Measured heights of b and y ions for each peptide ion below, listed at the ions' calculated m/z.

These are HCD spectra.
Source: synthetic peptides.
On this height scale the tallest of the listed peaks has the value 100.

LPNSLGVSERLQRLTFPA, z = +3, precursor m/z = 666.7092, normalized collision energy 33
187.108	16	y_2
211.144	7	b_2
325.187	2	b_3
334.176	2	y_3
412.219	5	b_4
551.330	4	y_9^2+
615.851	1	y_10^2+
659.367	12	y_11^2+
708.902	6	y_12^2+
737.412	73	y_13^2+
793.954	29	y_14^2+
832.976	1	b_15^2+
837.470	64	y_15^2+
894.492	100	y_16^2+
906.510	1	b_16^2+
943.018	36	y_17^2+

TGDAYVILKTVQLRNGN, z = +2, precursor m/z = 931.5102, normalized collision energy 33
133.061	22	y_1
274.103	40	b_3
345.140	38	b_4
460.226	12	y_4
508.204	60	b_5
571.836	10	y_10^2+
573.310	12	y_5
607.272	67	b_6
677.912	20	y_12^2+
701.369	18	y_6
720.356	35	b_7
794.962	10	y_14^2+
800.437	22	y_7
901.485	95	y_8
1029.580	90	y_9
1142.664	100	y_10
1255.748	77	y_11
1354.817	32	y_12

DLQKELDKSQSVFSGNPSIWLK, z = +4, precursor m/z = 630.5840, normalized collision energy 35
147.113	35	y_1
229.118	22	b_2
260.197	18	y_2
357.177	14	b_3
372.226	100	y_6^2+
429.248	3	y_7^2+
446.276	32	y_3
485.272	6	b_4
559.360	23	y_4
593.309	6	b_10^2+
614.314	18	b_5
636.825	15	b_11^2+
646.392	38	y_5
686.359	17	b_12^2+
727.398	19	b_6
743.445	97	y_6
759.894	5	b_13^2+
803.410	5	b_14^2+
831.920	7	b_15^2+
842.425	21	b_7
857.488	4	y_7
888.942	7	b_16^2+
914.509	6	y_8
970.520	5	b_8
1001.541	6	y_9

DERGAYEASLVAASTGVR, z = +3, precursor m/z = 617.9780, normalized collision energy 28
175.119	5	y_1
274.187	1	y_2
331.209	9	y_3
380.719	4	y_8^2+
411.175	4	b_7^2+
432.257	10	y_4
446.693	8	b_8^2+
490.209	15	b_9^2+
519.289	33	y_5
529.237	2	b_5
546.751	11	b_10^2+
590.326	56	y_6
596.286	14	b_11^2+
631.804	6	b_12^2+
661.363	100	y_7
692.300	5	b_6
760.431	49	y_8
821.342	8	b_7
873.515	6	y_9
892.380	9	b_8
960.547	5	y_10
979.412	30	b_9
1092.496	37	b_10
1191.564	3	b_11

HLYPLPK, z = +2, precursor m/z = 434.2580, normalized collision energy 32
147.113	19	y_1
244.166	100	y_2
251.150	56	b_2
414.214	60	b_3
454.302	14	y_4
511.266	8	b_4
617.366	21	y_5
624.350	36	b_5
730.450	10	y_6

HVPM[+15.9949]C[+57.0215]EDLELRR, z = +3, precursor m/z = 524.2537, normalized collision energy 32
175.119	12	y_1
222.656	4	y_3^2+
237.135	62	b_2
343.719	14	y_5^2+
401.233	2	y_6^2+
444.304	4	y_3
545.769	4	y_8^2+
619.287	4	y_9^2+
667.813	100	y_10^2+
686.431	8	y_5
717.347	8	y_11^2+

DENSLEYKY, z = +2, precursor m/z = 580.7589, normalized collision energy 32
182.081	38	y_1
245.077	100	b_2
310.176	95	y_2
359.120	26	b_3
401.703	1	y_6^2+
446.152	24	b_4
458.724	1	y_7^2+
473.239	66	y_3
559.236	6	b_5
602.282	44	y_4
688.278	6	b_6
715.366	27	y_5
802.398	35	y_6
851.342	1	b_7
916.441	56	y_7

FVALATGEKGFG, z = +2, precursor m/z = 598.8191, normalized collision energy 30
223.108	5	y_2
247.144	100	b_2
280.129	2	y_3
318.181	95	b_3
408.224	26	y_4
502.302	3	b_5
537.267	6	y_5
594.288	27	y_6
695.336	54	y_7
766.373	75	y_8
879.457	31	y_9
950.494	74	y_10
974.531	7	b_10
1049.563	3	y_11

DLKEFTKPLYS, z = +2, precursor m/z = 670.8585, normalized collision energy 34
106.050	18	y_1
229.118	36	b_2
269.113	76	y_2
357.213	17	b_3
382.197	3	y_3
431.737	1	b_7^2+
479.250	100	y_4
480.263	22	b_8^2+
486.256	63	b_4
536.805	4	b_9^2+
556.803	73	y_9^2+
607.345	27	y_5
613.345	15	y_10^2+
618.337	9	b_10^2+
633.324	22	b_5
708.393	20	y_6
734.372	14	b_6
855.461	35	y_7
862.467	15	b_7
959.520	2	b_8
984.504	36	y_8
1072.604	9	b_9
1112.599	11	y_9